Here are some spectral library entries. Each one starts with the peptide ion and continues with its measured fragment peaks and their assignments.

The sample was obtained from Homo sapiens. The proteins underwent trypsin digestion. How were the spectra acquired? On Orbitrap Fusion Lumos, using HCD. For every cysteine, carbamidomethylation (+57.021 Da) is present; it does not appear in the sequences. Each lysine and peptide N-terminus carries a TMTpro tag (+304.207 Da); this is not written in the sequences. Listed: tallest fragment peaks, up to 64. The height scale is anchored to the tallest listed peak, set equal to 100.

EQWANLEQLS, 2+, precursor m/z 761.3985
	peak 110.071 I=7.8
	peak 120.081 I=4.1
	peak 136.075 I=4.2
	peak 159.091 I=18.1 = imm(W)
	peak 175.118 I=5.7
	peak 178.406 I=100.0
	peak 178.413 I=18.8
	peak 186.087 I=5.5 = internal AN
	peak 197.128 I=5.4
	peak 199.788 I=3.0
	peak 200.139 I=7.4 = internal NL-CO
	peak 201.123 I=3.2 = y2-H2O
	peak 214.155 I=5.3 = internal QL-CO
	peak 215.138 I=2.9 = internal LE-CO
	peak 219.133 I=4.7 = y2
	peak 224.139 I=3.0
	peak 228.134 I=6.0 = internal NL
	peak 230.170 I=6.4
	peak 240.097 I=11.6 = internal EQ-H2O
	peak 242.150 I=3.2 = internal QL
	peak 243.133 I=9.6 = internal LE
	peak 254.149 I=3.0
	peak 258.108 I=8.7 = internal EQ
	peak 305.214 I=5.0 = cleaved tag
	peak 312.155 I=4.2
	peak 329.181 I=7.5 = y3-H2O
	peak 340.150 I=3.3
	peak 347.192 I=3.0 = y3
	peak 351.690 I=4.0
	peak 353.181 I=4.3 = internal LEQ-H2O
	peak 357.177 I=5.5 = internal NLE
	peak 369.224 I=4.0
	peak 371.192 I=5.8 = internal LEQ
	peak 372.166 I=4.7 = internal WAN
	peak 374.701 I=20.3
	peak 410.220 I=18.5
	peak 434.257 I=10.6 = b1
	peak 440.283 I=2.6
	peak 451.320 I=9.8
	peak 467.241 I=8.7
	peak 515.330 I=4.3
	peak 523.783 I=28.3
	peak 562.316 I=50.4 = b2
	peak 579.791 I=4.6
	peak 663.400 I=6.0
	peak 690.375 I=9.4
	peak 696.921 I=2.8
	peak 720.398 I=8.3 = a3
	peak 748.395 I=40.9 = b3
	peak 791.436 I=4.4 = a4
	peak 805.436 I=3.9
	peak 819.432 I=44.9 = b4
	peak 836.473 I=5.0
	peak 888.456 I=3.0
	peak 905.479 I=6.4 = a5
	peak 929.640 I=3.1
	peak 933.475 I=79.2 = b5
	peak 1018.560 I=3.1 = a6
	peak 1046.560 I=21.1 = b6
	peak 1175.602 I=23.9 = b7
	peak 1303.660 I=7.5 = b8
	peak 1360.640 I=4.3
	peak 1361.666 I=4.4
	peak 1366.657 I=3.3
Est. probability: 99%